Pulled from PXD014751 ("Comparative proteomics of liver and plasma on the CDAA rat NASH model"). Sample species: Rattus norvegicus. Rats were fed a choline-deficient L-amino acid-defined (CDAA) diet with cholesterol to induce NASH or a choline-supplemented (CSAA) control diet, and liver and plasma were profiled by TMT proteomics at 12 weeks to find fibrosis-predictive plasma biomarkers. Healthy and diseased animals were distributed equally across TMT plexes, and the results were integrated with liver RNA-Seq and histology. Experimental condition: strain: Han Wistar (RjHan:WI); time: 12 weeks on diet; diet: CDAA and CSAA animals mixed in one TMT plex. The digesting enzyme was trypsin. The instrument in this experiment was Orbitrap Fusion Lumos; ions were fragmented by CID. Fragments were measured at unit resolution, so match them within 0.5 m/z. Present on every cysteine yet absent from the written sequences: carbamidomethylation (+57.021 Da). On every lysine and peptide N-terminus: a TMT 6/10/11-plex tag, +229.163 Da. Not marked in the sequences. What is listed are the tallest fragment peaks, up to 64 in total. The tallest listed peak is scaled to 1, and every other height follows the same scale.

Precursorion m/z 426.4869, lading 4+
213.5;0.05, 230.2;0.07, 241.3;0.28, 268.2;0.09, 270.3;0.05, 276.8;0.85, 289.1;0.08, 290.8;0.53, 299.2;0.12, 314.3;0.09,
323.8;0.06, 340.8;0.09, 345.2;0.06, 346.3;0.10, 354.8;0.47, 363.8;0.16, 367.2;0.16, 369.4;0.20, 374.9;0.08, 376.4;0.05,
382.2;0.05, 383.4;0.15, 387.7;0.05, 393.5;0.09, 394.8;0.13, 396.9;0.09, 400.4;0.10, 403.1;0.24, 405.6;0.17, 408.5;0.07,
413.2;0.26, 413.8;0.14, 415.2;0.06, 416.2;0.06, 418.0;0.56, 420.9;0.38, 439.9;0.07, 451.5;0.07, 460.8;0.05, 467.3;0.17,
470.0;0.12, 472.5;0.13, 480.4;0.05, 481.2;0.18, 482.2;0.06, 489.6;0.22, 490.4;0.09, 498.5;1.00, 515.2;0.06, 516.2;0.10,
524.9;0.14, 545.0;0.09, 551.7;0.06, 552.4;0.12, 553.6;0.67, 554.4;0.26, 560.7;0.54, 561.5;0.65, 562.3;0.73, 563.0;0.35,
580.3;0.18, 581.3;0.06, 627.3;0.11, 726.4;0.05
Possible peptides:
#1 HNVQGIVVSNHGGR: almost certain
Modified residues: only the fixed ones
Chemical formula: C69[13C]4H120N25[15N]O21
Precursor mass error: -2.4 ppm
Explained intensity: 38%
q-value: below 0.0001
From protein: 2-Hydroxyacid oxidase 2 (Hao2, Q07523)
Precursor neutral mass: 1701.918 Da
Order not shown by the fragments: S9-H11, G12-R14
Identified fragments: b_2²⁺ 241.3, y_3 289.1, b_3²⁺ 290.8, y_6²⁺ 314.3, b_4²⁺ or y_7-H2O²⁺ 354.8, y_7²⁺ 363.8, b_1 367.2, b_5²⁺ 383.4, y_8²⁺ 413.2, y_9²⁺ 470.0, b_2 481.2, b_2+i 482.2, y_10²⁺ 498.5, a_3 552.4, y_11²⁺ 562.3, b_3 580.3, b_3+i 581.3, y_6 627.3, y_7 726.4